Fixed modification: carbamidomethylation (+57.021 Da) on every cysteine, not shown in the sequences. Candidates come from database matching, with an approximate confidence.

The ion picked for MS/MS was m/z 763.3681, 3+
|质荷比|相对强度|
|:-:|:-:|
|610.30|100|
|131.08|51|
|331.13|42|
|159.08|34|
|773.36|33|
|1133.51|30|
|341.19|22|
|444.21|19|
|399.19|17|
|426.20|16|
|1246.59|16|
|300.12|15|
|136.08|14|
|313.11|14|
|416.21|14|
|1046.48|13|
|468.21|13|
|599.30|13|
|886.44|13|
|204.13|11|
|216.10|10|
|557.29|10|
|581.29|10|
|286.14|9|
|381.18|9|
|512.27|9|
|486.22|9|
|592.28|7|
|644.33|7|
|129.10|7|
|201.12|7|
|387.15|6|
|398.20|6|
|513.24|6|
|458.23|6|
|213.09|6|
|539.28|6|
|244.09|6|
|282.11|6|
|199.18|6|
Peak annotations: 204.13 [y2]; 341.19 [y3]; 513.24 [y5]; 610.30 [y6]; 773.36 [y7]; 886.44 [y8]; 1046.48 [y9]; 1133.51 [y10]; 1246.59 [y11]; 159.08 [b2]; 216.10 [b3]; 331.13 [b4]; 444.21 [b5]; 557.29 [b6]; 644.33 [b7]; 129.10 [y1-H2O]; 592.28 [y6-H2O]; 313.11 [b4-H2O]; 426.20 [b5-H2O]; 539.28 [b6-H2O]; 131.08 [a2]; 416.21 [a5]; 201.12 [internal LS]; 213.09 [internal PD]; 244.09 [internal AGD]; 282.11 [internal SPD-H2O]; 286.14 [internal GDL]; 300.12 [internal SPD]; 387.15 [internal SPDS]; 399.19 [internal PDSV]; 512.27 [internal PDSVL]; 599.30 [internal PDSVLS]; 136.08 [immonium Y]
Possible sequences:
1. SAGDLLSPDSVLSCLYPGDHGK | almost certain, 99%
Molecular formula: C98H154N26O35S; Theoretical neutral mass: 2287.0791 Da; Mass error: +1.5 ppm; Explained intensity: 91%; Bond coverage: 15 of 21; Source protein: THO complex subunit 5 (THOC5, Q13769); Location: 390-411; Organism: Homo sapiens

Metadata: The origin of the sample is Homo sapiens. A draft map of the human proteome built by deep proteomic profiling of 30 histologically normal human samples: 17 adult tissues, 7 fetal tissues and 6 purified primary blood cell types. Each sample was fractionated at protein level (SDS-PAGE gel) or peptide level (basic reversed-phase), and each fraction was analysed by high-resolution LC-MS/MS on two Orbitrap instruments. Conditions of this sample: clinical group: histologically normal; time: adult; material: CD4+ T cells; extract: basic reversed-phase peptide fractionation; method: basic reversed-phase fractionation, LTQ Orbitrap Velos; fraction: 15. Fragmentation by HCD.